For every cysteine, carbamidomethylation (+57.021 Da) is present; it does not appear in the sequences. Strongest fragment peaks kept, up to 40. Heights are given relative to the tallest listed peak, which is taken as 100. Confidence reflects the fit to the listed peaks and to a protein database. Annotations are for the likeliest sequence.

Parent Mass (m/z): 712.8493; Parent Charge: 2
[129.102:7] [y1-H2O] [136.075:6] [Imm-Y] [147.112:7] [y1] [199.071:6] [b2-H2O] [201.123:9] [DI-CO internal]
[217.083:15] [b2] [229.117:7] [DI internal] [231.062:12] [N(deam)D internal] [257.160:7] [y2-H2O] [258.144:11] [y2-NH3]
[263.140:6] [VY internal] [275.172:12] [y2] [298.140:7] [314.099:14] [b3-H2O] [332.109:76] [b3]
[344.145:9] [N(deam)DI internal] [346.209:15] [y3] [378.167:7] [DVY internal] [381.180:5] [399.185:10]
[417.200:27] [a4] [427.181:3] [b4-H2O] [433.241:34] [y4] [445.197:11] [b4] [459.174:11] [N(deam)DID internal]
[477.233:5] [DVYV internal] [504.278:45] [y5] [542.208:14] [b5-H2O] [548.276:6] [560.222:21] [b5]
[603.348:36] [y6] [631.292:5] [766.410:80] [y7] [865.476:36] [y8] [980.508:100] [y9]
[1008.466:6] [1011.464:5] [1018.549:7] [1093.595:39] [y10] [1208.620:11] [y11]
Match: TN(deam)DIDVYVASAQK
How sure: 98%
PTMs: deamidation on N2; Formula: C61H97N15O24; Calculated monoisotopic mass: 1423.6831 Da; Bonds covered: 11 of 12; Stretches of unproven order: T1-N2

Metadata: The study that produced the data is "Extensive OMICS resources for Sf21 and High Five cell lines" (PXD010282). Organisms in this study: Spodoptera frugiperda and Trichoplusia ni. Proteolytic enzyme: trypsin. Fragment peaks have been charge-reduced to 1+ wherever their charge could be determined.